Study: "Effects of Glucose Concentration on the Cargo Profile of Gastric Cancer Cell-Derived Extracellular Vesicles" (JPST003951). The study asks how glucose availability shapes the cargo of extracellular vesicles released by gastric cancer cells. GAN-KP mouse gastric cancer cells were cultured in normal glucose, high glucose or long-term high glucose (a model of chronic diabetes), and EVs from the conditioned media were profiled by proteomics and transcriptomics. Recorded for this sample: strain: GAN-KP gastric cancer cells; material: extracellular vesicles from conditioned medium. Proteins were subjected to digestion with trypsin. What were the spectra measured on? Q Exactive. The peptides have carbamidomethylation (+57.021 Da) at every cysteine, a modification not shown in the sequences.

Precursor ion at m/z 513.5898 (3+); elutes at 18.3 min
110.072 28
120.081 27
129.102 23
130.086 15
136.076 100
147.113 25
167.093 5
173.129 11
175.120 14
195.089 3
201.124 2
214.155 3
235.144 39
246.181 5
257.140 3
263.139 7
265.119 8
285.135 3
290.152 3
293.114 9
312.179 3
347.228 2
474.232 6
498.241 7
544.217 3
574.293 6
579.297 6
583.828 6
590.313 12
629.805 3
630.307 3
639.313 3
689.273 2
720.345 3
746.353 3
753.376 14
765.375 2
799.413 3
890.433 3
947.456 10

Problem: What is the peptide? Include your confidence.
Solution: VYESIGHYGGETVK
Certainty: high

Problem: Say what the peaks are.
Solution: 110.072 immonium H; 129.102 y1-H2O; 130.086 y1-NH3; 136.076 immonium Y; 147.113 y1; 167.093 internal GH-CO; 173.129 internal SI-CO; 195.089 internal GH; 201.124 internal SI; 235.144 a2; 246.181 y2; 263.139 b2; 265.119 internal YE-CO; 293.114 internal YE; 347.228 y3; 474.232 y9 2+; 574.293 y11 2+; 590.313 y6; 629.805 y12-H2O 2+; 630.307 y12-H2O 2+ isotope; 720.345 y13 2+; 753.376 y7; 890.433 y8; 947.456 y9

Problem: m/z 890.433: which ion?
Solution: Ion: y8. m/z: 890.433. Corresponds to the last 8 residues (HYGGETVK), charge 1+.

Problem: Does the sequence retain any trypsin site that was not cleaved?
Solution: None were missed.

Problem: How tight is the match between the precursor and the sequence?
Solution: Calculation gives m/z 513.5877, hence an error of +4.1 ppm.

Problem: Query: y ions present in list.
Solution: y1, y2, y3, y6, y7, y8, y9, y11 and y13.